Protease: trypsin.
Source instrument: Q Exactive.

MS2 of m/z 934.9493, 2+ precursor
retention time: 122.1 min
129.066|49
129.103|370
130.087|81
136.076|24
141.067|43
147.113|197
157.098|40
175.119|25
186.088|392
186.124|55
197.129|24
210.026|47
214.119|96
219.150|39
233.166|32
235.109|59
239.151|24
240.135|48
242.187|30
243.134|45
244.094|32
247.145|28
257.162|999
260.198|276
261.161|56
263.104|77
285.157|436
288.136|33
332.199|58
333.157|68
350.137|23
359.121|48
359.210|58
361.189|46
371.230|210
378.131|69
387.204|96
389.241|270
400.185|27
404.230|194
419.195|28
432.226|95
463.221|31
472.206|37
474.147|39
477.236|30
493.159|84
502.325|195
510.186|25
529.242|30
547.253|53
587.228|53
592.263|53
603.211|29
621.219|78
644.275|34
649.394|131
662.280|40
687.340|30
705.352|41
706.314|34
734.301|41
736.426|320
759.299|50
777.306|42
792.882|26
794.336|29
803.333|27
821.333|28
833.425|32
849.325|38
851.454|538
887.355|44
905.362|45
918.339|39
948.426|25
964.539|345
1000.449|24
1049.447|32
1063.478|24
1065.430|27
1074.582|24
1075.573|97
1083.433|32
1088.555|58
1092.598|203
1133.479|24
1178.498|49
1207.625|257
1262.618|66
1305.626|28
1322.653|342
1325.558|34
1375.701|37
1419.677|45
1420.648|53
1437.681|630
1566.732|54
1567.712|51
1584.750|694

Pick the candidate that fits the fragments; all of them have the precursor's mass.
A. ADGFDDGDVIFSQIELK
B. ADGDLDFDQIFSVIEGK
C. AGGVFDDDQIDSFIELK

Final answer: C, AGGVFDDDQIDSFIELK. The b and y ion matches total 6 for A, 7 for B and 23 for C.

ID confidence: 0.99
Peak identities: {"129.066": "b2", "129.103": "y1-H2O", "130.087": "y1-NH3", "147.113": "y1", "157.098": "int(GV)", "186.088": "b3", "214.119": "int(GGV)", "219.150": "int(VF-CO)", "235.109": "int(SF)", "242.187": "y2-H2O", "243.134": "int(IE)", "244.094": "int(DQ)", "247.145": "int(VF)", "257.162": "a4", "260.198": "y2", "263.104": "int(FD)", "285.157": "b4", "350.137": "int(DSF)", "359.121": "int(DDQ)", "361.189": "int(GGVF)", "371.230": "y3-H2O", "378.131": "int(FDD)", "389.241": "y3", "404.230": "a5", "419.195": "int(GVFD)", "432.226": "b5", "463.221": "int(IDSF)", "472.206": "int(DDQI)", "474.147": "int(DDDQ)", "477.236": "int(SFIE)", "493.159": "int(FDDD)", "502.325": "y4", "529.242": "b6-H2O", "547.253": "b6", "644.275": "b7-H2O", "649.394": "y5", "662.280": "b7", "736.426": "y6", "759.299": "b8-H2O", "777.306": "b8", "792.882": "y13++", "851.454": "y7", "887.355": "b9-H2O", "905.362": "b9", "964.539": "y8", "1000.449": "b10-H2O", "1074.582": "y9-H2O", "1075.573": "y9-NH3", "1092.598": "y9", "1133.479": "b11", "1207.625": "y10", "1305.626": "y11-NH3", "1322.653": "y11", "1419.677": "y12-H2O", "1420.648": "y12-NH3", "1437.681": "y12", "1566.732": "y13-H2O", "1567.712": "y13-NH3", "1584.750": "y13"}
Looks chimeric with: FLAYISSPEAMDVWLK, 2+, precursor 935.48. Ions: b2 261.161, b3 332.199, y9 1088.555, y11 1262.618, y12 1375.701